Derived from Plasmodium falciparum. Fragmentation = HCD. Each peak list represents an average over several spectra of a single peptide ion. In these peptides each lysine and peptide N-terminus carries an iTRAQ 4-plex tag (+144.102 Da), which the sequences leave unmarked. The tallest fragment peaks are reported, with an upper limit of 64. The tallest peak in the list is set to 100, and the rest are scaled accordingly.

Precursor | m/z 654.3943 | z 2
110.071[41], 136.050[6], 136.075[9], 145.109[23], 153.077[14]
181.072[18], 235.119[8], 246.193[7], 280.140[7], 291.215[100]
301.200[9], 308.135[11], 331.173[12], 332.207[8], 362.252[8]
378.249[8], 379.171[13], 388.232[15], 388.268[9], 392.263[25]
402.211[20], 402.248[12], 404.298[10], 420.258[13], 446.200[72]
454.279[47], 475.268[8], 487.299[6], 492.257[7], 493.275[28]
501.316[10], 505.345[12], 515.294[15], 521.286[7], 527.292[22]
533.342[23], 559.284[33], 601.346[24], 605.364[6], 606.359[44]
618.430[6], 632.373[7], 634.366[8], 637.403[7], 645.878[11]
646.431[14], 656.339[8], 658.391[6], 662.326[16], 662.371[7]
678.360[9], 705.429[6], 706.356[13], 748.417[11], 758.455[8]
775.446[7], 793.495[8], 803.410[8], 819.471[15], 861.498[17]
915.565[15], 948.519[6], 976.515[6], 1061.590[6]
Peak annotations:
- y1, 291.215
- y2, 420.258
- y3, 533.342
- y4, 646.431
- y5, 793.495
- b2, 402.211
- b3, 515.294
- b5, 775.446
- y2-H2O, 402.248
- a3, 487.299
- precursor-NH3²⁺, 645.878
- tag ion, 145.109
Assignment: EQLFLLEK
Probability: 99%
Formula: C56[13C]6H102N12[15N]2O16; Theoretical neutral mass: 1306.7740 Da; Explained intensity: 25%